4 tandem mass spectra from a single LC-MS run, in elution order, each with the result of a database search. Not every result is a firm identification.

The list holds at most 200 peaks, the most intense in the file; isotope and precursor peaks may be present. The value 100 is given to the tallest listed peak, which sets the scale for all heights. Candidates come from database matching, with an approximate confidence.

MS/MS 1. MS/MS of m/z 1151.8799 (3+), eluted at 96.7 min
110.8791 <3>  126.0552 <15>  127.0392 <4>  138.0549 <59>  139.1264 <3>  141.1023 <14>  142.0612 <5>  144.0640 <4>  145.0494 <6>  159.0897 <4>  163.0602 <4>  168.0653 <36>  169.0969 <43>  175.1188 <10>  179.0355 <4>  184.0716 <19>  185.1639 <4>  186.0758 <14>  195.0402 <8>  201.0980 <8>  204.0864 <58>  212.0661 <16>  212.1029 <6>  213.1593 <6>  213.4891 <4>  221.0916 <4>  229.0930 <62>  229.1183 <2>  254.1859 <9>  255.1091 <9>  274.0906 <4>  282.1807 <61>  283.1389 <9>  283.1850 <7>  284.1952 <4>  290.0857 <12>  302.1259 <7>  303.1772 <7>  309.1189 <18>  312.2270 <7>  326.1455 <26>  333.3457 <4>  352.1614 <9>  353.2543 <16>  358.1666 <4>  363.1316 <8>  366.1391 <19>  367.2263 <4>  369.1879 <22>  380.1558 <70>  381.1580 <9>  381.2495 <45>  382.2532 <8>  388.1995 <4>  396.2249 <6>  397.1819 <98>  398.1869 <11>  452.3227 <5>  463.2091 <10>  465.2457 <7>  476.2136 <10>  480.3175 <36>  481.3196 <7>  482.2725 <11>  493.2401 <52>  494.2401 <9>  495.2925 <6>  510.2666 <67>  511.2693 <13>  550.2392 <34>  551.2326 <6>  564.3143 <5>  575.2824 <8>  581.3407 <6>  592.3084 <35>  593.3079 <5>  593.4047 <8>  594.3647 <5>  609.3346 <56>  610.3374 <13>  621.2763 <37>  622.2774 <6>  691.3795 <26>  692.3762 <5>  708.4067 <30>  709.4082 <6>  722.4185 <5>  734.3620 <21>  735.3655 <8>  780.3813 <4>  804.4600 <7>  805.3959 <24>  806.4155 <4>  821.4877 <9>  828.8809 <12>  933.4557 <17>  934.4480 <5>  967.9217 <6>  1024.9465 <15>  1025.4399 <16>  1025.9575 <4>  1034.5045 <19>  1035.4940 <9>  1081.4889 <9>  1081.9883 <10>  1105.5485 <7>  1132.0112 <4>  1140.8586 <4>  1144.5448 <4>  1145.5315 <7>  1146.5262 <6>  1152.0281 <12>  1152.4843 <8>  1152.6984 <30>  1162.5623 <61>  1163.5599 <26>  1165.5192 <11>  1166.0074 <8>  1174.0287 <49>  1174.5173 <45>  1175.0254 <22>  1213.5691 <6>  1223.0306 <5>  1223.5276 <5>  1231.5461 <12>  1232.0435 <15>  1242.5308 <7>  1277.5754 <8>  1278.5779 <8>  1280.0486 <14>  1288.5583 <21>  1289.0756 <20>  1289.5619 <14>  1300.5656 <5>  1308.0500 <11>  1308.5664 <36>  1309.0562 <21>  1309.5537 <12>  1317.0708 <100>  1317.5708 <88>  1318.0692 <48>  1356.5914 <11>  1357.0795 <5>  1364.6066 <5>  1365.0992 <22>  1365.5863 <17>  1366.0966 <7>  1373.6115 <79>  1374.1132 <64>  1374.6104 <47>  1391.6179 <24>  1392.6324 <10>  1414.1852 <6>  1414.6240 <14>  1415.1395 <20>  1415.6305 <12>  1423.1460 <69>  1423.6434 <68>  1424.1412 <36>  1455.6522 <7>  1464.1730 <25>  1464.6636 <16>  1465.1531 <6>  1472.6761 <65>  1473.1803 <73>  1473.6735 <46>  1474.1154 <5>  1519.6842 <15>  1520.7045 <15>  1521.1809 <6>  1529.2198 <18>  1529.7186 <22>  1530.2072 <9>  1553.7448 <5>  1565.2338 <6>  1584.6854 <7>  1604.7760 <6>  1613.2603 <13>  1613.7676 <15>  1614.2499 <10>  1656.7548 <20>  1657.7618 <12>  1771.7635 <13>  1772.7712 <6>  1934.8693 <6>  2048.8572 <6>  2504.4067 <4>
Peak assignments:
internal-PA-CO 141.1023
internal-PA 169.0969
y1 175.1188
internal-IV-CO 185.1639
a2 201.0980
b2-NH3 212.0661
internal-NP 212.1029
internal-IV 213.1593
b2 229.0930
internal-PAI 282.1807
internal-NPA 283.1389
internal-PAI M+1 283.1850
internal-AIV 284.1952
y2 303.1772
b3-NH3 309.1189
internal-IVV 312.2270
b3 326.1455
a4 369.1879
b4-NH3 380.1558
b4-NH3 M+1 381.1580
internal-PAIV 381.2495
internal-PAIV M+1 382.2532
internal-NPAI 396.2249
b4 397.1819
b4 M+1 398.1869
y3 463.2091
internal-PAIVV 480.3175
internal-PAIVV M+1 481.3196
a5 482.2725
b5-NH3 493.2401
b5-NH3 M+1 494.2401
b5 510.2666
b5 M+1 511.2693
y4 550.2392
a6 581.3407
b6-NH3 592.3084
b6-NH3 M+1 593.3079
internal-PAIVVI 593.4047
b6 609.3346
b6 M+1 610.3374
y5 621.2763
y5 M+1 622.2774
b7-NH3 691.3795
b7 708.4067
b7 M+1 709.4082
y6 734.3620
y6 M+1 735.3655
b8-NH3 804.4600
y7 805.3959
b8 821.4877
y15++ 828.8809
y8 933.4557
y17++ 967.9217
y18++ 1024.9465
y18++ M+1 1025.4399
y9 1034.5045
y19++ 1081.4889
y19++ M+1 1081.9883
y10 1105.5485
y11-H2O 1144.5448
y11 1162.5623
y11 M+1 1163.5599
y21-NH3++ 1165.5192
y21++ 1174.0287
y22-NH3++ 1223.0306
y22-NH3++ M+1 1223.5276
y22++ 1231.5461
y22++ M+1 1232.0435
y12 1277.5754
y12 M+1 1278.5779
y23-NH3++ 1280.0486
y23++ 1288.5583
y24-H2O++ 1308.0500
y24-NH3++ 1308.5664
y24++ 1317.0708
y24++ M+1 1317.5708
y24++ M+2 1318.0692
y25-H2O++ 1364.6066
y25-NH3++ 1365.0992
y25++ 1373.6115
y25++ M+1 1374.1132
y25++ M+2 1374.6104
y13 1391.6179
y13 M+1 1392.6324
y26-NH3++ 1414.6240
y26++ 1423.1460
y26++ M+1 1423.6434
y26++ M+2 1424.1412
y27-NH3++ 1464.1730
y27-NH3++ M+1 1464.6636
y27-NH3++ M+2 1465.1531
y27++ 1472.6761
y27++ M+1 1473.1803
y27++ M+2 1473.6735
y14 1519.6842
y28-NH3++ 1520.7045
y28++ 1529.2198
y28++ M+1 1529.7186
y28++ M+2 1530.2072
y30-NH3++ 1604.7760
y30++ 1613.2603
y30++ M+1 1613.7676
y15 1656.7548
y15 M+1 1657.7618
y16 1771.7635
y16 M+1 1772.7712
y18 2048.8572
Peptide candidates:
* NNPAIVVIGNN[Deamidated]GQINYDHQNDGATQALASC[Carbamidomethyl]QR (95%)

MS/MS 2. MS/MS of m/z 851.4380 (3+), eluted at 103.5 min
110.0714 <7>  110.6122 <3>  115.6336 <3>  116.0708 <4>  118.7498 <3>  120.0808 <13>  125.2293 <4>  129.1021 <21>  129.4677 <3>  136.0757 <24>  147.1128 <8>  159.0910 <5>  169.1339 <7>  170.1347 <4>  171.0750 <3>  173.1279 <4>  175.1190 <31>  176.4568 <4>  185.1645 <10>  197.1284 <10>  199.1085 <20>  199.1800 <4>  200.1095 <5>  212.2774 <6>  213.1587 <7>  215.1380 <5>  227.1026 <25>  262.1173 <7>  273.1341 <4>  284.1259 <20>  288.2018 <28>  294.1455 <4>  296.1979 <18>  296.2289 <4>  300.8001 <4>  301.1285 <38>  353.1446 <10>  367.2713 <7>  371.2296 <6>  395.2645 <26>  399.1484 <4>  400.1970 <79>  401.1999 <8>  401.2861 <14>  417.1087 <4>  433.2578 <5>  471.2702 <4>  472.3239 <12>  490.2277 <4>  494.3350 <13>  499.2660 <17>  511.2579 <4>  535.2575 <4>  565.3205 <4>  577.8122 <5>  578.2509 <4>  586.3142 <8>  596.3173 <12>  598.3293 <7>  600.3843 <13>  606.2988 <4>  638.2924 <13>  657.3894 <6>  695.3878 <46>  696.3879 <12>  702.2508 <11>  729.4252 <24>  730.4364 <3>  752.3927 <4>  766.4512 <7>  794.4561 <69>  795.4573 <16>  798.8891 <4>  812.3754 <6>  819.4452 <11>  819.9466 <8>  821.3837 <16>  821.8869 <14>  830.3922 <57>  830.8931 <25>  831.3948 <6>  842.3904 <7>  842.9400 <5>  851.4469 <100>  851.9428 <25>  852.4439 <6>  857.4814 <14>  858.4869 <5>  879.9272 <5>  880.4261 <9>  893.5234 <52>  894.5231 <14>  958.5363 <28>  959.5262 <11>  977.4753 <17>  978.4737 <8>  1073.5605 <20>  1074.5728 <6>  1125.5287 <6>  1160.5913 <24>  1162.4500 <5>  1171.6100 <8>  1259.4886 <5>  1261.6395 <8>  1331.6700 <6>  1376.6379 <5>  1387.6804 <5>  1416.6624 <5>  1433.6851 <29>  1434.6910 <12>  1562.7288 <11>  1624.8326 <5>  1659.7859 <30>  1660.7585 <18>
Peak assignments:
immonium H 110.0714
immonium Y 136.0757
internal-VP-CO 169.1339
y1 175.1190
internal-VP 197.1284
internal-PE-CO 199.1085
internal-PE-CO M+1 200.1095
internal-PE 227.1026
a2 273.1341
internal-PEG 284.1259
y2 288.2018
internal-VPV 296.1979
b2 301.1285
internal-VPVV 395.2645
internal-PEGS[Formyl] 399.1484
b3 400.1970
b3 M+1 401.1999
y3 401.2861
internal-HVPV 433.2578
y4 472.3239
internal-PVVVV 494.3350
b5 596.3173
y5 600.3843
b6 695.3878
b6 M+1 696.3879
y6 729.4252
b7 794.4561
b7 M+1 795.4573
y15-H2O++ 821.3837
y15-H2O++ M+1 821.8869
y15++ 830.3922
y15++ M+1 830.8931
y15++ M+2 831.3948
y7 857.4814
y7 M+1 858.4869
y16++ 879.9272
y16++ M+1 880.4261
b8 893.5234
b8 M+1 894.5231
y8 958.5363
y9 1073.5605
y9 M+1 1074.5728
y10 1160.5913
y11 1261.6395
y13-NH3 1416.6624
y13 1433.6851
y13 M+1 1434.6910
y14 1562.7288
y15 1659.7859
Peptide candidates:
* YHVPVVVVPEGS[Formyl]TSDTQEQAILR (85%)

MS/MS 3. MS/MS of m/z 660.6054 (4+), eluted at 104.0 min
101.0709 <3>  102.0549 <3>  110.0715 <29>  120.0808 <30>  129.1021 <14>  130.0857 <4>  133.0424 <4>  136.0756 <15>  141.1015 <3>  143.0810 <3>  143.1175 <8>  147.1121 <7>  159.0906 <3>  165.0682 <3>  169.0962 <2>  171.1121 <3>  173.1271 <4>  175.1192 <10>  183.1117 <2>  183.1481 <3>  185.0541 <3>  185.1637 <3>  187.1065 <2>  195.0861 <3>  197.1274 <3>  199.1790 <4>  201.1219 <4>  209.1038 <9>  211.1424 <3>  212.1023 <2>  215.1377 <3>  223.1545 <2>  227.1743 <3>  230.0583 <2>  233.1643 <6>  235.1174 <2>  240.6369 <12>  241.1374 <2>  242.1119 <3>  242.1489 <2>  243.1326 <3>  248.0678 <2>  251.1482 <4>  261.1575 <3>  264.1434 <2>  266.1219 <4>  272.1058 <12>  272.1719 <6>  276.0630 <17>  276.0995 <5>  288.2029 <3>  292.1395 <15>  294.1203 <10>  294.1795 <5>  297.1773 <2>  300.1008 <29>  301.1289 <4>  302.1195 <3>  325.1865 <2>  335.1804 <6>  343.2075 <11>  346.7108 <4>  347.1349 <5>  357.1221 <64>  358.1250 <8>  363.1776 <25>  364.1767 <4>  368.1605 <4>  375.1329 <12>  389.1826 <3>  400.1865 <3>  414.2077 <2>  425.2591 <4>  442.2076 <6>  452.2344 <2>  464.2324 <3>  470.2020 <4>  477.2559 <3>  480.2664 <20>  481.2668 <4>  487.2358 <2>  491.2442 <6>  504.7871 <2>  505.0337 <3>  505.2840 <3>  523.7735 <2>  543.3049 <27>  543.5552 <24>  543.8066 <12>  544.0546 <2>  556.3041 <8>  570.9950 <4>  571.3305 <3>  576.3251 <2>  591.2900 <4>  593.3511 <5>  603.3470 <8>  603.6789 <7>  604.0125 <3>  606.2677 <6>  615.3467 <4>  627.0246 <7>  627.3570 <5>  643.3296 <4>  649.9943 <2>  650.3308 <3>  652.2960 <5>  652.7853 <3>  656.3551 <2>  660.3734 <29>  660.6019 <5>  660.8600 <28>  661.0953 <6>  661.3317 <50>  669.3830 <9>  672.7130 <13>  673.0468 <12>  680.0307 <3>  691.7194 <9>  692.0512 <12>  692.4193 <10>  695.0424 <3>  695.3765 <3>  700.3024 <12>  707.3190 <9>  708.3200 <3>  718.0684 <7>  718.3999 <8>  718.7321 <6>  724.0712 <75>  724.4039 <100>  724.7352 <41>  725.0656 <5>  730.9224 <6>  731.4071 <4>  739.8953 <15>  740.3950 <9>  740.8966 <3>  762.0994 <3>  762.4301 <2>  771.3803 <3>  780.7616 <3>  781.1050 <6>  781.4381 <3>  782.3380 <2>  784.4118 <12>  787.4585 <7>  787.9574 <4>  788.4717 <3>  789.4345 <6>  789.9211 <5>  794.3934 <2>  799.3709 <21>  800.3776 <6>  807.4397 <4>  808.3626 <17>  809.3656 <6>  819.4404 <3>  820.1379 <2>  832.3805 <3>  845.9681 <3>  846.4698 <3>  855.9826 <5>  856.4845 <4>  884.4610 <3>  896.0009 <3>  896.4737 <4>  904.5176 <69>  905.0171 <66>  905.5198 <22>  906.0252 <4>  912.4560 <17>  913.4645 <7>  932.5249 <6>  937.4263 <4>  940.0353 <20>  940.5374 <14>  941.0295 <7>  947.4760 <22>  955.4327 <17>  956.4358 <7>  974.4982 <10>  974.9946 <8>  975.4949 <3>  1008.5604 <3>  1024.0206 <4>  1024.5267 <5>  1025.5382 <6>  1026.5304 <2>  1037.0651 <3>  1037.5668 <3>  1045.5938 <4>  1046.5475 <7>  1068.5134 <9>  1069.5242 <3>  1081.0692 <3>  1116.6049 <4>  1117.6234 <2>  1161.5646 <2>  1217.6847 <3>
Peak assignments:
immonium H 110.0715
internal-AP-CO 141.1015
internal-GL-CO 143.1175
internal-AP 169.0962
internal-GL 171.1121
internal-LS-CO 173.1271
y1 175.1192
internal-LS-H2O 183.1117
internal-LP-CO 183.1481
internal-GH 195.0861
internal-PV 197.1274
internal-LS 201.1219
internal-HA 209.1038
internal-LP 211.1424
internal-TL 215.1377
internal-HL-CO 223.1545
internal-PH 235.1174
y4++ 240.6369
y4++ M+1 241.1374
internal-HL 251.1482
internal-GHA 266.1219
a3 272.1058
y2 272.1719
internal-PGH 292.1395
y5++ 297.1773
b3 300.1008
internal-GLPG 325.1865
y3 343.2075
y6++ 346.7108
b4 357.1221
b4 M+1 358.1250
internal-PGHA 363.1776
a5 442.2076
b5 470.2020
y4 480.2664
y4 M+1 481.2668
y15+++ 570.9950
y15+++ M+1 571.3305
y5-NH3 576.3251
y5 593.3511
y16+++ 603.3470
y16+++ M+1 603.6789
y16+++ M+2 604.0125
b7-H2O 606.2677
y17+++ 627.0246
y17+++ M+1 627.3570
b19+++ 649.9943
b19+++ M+1 650.3308
prec-NH3++++ 656.3551
prec++++ 660.6019
y18+++ 672.7130
y18+++ M+1 673.0468
y19+++ 691.7194
y19+++ M+1 692.0512
y6 692.4193
y20+++ 724.0712
y20+++ M+1 724.4039
y20+++ M+2 724.7352
y20+++ M+3 725.0656
y13++ 730.9224
y22+++ 780.7616
y14++ 787.4585
y14++ M+1 787.9574
y7-H2O 789.4345
y7 807.4397
b9 832.3805
y15++ 855.9826
y15++ M+1 856.4845
y16-NH3++ 896.0009
y16++ 904.5176
y16++ M+1 905.0171
y16++ M+2 905.5198
y16++ M+3 906.0252
y17++ 940.0353
y17++ M+1 940.5374
b19++ 974.4982
b19++ M+1 974.9946
b19++ M+2 975.4949
y18++ 1008.5604
b20++ 1024.0206
b20++ M+1 1024.5267
y19++ 1037.0651
y19++ M+1 1037.5668
b12-H2O 1161.5646
y11 1217.6847
Peptide candidates:
* C[Pyro-carbamidomethyl]GVGLPGHAPHLSRPVTLDVLHAPR (70%)

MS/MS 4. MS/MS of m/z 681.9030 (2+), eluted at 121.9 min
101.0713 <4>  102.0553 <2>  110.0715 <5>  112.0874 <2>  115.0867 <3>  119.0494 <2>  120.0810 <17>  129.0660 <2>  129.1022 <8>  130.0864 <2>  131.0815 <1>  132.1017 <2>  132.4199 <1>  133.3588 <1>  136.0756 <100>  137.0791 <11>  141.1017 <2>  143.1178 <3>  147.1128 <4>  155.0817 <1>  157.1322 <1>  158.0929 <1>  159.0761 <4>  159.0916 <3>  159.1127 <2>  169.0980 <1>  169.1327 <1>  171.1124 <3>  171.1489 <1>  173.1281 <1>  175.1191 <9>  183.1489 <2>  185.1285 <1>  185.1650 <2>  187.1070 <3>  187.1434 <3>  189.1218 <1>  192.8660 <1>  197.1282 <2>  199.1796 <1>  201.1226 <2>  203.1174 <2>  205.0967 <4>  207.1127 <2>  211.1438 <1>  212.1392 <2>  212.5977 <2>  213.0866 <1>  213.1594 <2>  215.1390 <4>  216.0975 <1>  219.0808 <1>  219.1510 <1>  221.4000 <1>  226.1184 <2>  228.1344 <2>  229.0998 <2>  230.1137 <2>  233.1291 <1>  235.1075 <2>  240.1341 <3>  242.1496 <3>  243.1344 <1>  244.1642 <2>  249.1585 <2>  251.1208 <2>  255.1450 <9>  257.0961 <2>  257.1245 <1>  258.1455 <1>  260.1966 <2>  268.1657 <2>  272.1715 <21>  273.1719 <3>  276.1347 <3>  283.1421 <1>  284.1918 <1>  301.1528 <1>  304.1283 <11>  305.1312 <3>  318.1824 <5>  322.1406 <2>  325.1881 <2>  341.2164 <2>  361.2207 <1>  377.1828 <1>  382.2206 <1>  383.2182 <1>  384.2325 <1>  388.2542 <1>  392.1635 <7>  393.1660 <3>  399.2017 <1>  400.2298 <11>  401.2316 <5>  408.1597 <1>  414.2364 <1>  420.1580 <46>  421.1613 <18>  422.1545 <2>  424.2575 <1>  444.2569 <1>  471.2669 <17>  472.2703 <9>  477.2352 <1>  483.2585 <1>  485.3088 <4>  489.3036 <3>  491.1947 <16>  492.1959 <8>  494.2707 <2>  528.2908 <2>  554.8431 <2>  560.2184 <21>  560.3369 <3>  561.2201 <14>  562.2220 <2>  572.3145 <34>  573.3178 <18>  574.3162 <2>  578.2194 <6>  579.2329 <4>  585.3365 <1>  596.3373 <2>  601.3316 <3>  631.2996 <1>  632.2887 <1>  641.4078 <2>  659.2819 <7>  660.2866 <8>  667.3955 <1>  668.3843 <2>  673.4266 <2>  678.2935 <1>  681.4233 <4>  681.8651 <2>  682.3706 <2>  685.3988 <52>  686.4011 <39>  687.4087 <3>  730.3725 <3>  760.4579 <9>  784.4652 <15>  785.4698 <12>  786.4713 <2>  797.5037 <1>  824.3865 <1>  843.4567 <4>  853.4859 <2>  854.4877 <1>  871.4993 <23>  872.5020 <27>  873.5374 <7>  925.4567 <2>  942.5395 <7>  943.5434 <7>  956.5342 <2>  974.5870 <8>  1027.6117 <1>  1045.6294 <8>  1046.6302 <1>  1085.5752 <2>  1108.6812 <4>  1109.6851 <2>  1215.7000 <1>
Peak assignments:
immonium F 120.0810
y1-H2O 129.1022
y1-NH3 130.0864
y1 147.1128
b2 205.0967
y2 260.1966
b3 318.1824
y4 388.2542
y5 489.3036
y6 560.3369
b6-H2O 585.3365
y7 673.4266
y8 760.4579
y9 873.5374
y10 974.5870
y11-H2O 1027.6117
y11 1045.6294
y11 M+1 1046.6302
Peptide candidates:
* FGIATISLATGALK (90%)

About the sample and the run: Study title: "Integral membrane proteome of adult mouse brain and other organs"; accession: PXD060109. Sampled organism(s): Mus musculus. Sample details: genotype: wild type; material: spleen; extract: integral membrane fraction (carbonate-extracted); time: adult. The protease used was trypsin.